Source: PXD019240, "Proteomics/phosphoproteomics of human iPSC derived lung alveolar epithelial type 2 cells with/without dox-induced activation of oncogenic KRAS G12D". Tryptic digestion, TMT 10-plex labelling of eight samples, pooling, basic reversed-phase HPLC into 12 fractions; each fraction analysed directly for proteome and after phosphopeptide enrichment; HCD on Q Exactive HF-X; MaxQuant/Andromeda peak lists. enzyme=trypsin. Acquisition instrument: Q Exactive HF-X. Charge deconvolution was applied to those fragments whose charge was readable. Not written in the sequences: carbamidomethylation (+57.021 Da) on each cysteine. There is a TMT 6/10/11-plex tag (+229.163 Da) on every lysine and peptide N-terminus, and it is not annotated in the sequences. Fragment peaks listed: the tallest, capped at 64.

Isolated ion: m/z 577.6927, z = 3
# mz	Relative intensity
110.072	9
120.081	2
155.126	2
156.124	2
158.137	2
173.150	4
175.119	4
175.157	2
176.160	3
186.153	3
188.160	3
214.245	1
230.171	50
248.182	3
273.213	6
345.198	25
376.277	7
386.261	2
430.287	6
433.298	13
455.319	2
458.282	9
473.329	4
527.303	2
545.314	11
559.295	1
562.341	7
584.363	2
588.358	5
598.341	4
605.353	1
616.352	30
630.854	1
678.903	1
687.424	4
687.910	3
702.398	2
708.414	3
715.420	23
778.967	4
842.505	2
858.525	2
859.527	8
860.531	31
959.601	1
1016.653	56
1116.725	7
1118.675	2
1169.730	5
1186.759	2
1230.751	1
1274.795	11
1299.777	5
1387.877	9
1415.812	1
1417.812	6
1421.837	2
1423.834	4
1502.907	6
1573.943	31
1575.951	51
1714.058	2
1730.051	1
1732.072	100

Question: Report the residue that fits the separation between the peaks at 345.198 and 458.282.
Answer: Difference 113.084, in line with leucine or isoleucine (L/I) (residue mass 113.084).

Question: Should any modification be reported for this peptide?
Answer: No, there is none to report.

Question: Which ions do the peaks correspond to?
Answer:
230.171,intact tag
345.198,b1
376.277,y1
430.287,a2
433.298,y2
458.282,b2
527.303,b3-H2O
545.314,b3
562.341,y3
584.363,internal-PKE
588.358,a4
598.341,b4-H2O
616.352,b4
687.424,a5
715.420,b5
1016.653,y5
1169.730,b7
1186.759,y7

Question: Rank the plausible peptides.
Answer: DISAVPKEGK
Estimated probability: 0.99
Close rivals: none